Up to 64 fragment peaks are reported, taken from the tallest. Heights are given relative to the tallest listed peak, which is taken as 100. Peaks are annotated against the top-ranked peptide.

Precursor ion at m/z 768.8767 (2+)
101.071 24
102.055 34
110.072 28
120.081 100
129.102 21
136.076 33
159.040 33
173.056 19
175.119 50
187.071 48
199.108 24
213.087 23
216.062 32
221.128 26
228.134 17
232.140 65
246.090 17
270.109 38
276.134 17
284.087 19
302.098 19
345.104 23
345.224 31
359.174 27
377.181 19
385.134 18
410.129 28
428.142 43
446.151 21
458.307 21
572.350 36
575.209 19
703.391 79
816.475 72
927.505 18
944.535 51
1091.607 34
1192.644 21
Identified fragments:
mz,ion
175.119,y(1) +R
232.140,y(2) +G
345.224,y(3) +L
458.307,y(4) +L
572.350,y(5) +N
703.391,y(6) +M
816.475,y(7) +L
944.535,y(8) +Q
1091.607,y(9) +F
1192.644,y(10) +T
159.040,b(1) +(carb)-D
216.062,b(2) +G
345.104,b(3) +E
446.151,b(4) +T
927.505,y(8)-NH3
428.142,b(4)-H2O
575.209,b(5)-H2O
187.071,int. GE
228.134,int. NL
246.090,int. MN
276.134,int. FQ
359.174,int. LMN
377.181,int. TFQ
101.071,imm. Q
102.055,imm. E
120.081,imm. F
What it could be: {"(carb)-DGETFQLMNLLGR": "90%"}
Modified residues: carbamylation on the N-terminus | Molecular formula: C65H105N19O22S | Calculated monoisotopic mass: 1535.7402 Da | Explained intensity: 76% | Cleavages seen: 12 of 12 | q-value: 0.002 | Taxon: Rattus norvegicus

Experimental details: The specimen is from Rattus norvegicus. Sample conditions: method: nanoLC-MS/MS, data-dependent acquisition, label-free. Enzyme: trypsin.